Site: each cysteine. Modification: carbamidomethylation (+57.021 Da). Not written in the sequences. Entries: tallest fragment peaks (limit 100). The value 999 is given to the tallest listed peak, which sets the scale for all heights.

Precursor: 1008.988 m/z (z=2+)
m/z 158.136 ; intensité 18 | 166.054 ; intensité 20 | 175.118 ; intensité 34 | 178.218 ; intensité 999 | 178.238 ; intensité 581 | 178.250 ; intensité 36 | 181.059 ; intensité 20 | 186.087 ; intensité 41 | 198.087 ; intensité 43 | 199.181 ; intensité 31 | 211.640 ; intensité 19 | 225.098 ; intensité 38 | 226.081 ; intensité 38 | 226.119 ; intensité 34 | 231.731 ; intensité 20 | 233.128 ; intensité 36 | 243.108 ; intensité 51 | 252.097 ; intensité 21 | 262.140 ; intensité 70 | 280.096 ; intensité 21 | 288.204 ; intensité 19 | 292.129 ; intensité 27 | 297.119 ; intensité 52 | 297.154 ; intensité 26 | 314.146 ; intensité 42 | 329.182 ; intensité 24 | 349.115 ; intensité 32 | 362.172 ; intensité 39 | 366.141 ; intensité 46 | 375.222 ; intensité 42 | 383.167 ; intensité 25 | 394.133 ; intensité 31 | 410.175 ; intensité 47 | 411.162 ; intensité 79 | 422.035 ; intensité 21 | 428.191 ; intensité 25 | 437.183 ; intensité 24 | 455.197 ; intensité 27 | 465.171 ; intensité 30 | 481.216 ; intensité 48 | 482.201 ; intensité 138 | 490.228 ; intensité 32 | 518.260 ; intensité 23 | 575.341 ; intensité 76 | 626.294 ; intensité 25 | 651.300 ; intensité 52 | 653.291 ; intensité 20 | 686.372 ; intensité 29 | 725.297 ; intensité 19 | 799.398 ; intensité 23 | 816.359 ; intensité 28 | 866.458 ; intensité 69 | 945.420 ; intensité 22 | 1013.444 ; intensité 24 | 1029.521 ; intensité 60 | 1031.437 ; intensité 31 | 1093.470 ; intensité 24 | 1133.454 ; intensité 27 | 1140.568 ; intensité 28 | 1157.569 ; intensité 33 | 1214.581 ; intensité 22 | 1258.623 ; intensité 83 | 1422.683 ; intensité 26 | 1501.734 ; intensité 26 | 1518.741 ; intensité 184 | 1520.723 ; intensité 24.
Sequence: QNANAPYTQYYQSIIDK
Confidence: secure, 99%
Explained intensity: 35%
Cleavages seen: 11 of 16
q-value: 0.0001
Precursor neutral mass: 2015.961 Da
Order not shown by the fragments: Q1-N2, P6-Y7, Y11-Q12, S13-I14, D16-K17
Matched peaks: y(2) = 262.140 | y(3) = 375.222 | y(5) = 575.341 | y(7) = 866.458 | y(8) = 1029.521 | y(9) = 1157.569 | y(10) = 1258.623 | y(12) = 1518.741 | b(2) = 243.108 | b(3) = 314.146 | b(4) = 428.191 | y(6)-NH3 = 686.372 | y(9)-NH3 = 1140.568 | y(12)-NH3 = 1501.734 | b(2)-H2O = 225.098 | b(2)-NH3 = 226.081 | b(3)-NH3 = 297.119 | b(4)-H2O = 410.175 | b(4)-NH3 = 411.162 | b(5)-H2O = 481.216 | b(5)-NH3 = 482.201 | QSI internal = 329.182 | PYT internal = 362.172 | PYTQ internal = 490.228 | PYTQY internal = 653.291 | PYTQYY internal = 816.359

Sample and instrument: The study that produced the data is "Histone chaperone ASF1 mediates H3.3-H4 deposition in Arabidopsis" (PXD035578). Sample organism: Arabidopsis thaliana. The sample: strain: Col-0; method: IP-MS, 140 min gradient, Orbitrap. Digestion: trypsin. Precursors were fragmented using HCD.